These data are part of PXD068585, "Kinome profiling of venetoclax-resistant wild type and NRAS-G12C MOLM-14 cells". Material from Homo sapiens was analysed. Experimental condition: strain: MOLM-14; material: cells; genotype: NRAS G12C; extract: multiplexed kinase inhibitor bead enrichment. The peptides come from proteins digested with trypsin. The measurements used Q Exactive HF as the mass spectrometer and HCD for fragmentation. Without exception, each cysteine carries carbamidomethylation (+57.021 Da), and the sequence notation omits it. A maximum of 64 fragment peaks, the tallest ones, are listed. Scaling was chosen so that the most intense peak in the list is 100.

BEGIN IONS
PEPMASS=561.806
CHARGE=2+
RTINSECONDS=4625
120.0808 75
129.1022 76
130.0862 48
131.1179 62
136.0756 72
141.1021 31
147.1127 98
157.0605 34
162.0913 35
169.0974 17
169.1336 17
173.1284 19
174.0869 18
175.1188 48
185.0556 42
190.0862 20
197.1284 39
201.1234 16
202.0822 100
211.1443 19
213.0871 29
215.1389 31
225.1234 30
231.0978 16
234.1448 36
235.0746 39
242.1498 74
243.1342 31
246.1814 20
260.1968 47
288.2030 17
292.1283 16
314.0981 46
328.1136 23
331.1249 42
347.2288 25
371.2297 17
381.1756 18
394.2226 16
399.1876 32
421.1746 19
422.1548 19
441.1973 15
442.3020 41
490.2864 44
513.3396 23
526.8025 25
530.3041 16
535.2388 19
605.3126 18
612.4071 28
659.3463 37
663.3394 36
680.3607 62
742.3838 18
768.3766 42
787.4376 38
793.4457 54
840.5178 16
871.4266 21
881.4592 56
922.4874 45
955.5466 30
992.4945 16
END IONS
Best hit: LQIYEEISK
How sure: confident
Could also be: none close
Modified residues: none
Formula: C51H83N11O17
Intensity explained: 28%
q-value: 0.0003
Measured neutral mass: 1121.597 Da
Peak identities: 147.1127 y1, 234.1448 y2, 347.2288 y3, 605.3126 y5, 768.3766 y6, 881.4592 y7, 242.1498 b2, 129.1022 y1-H2O, 130.0862 y1-NH3, 992.4945 y8-NH3, 225.1234 b2-NH3, 422.1548 internal YEE, 535.2388 internal IYEE, 136.0756 Y immonium
Another precursor seems to contribute: APDDLVAPVVK, 2+, precursor 562.32. Ions: 169.0974 b2, 246.1814 y2, 442.3020 y4, 513.3396 y5, 612.4071 y6, 840.5178 y8, 955.5466 y9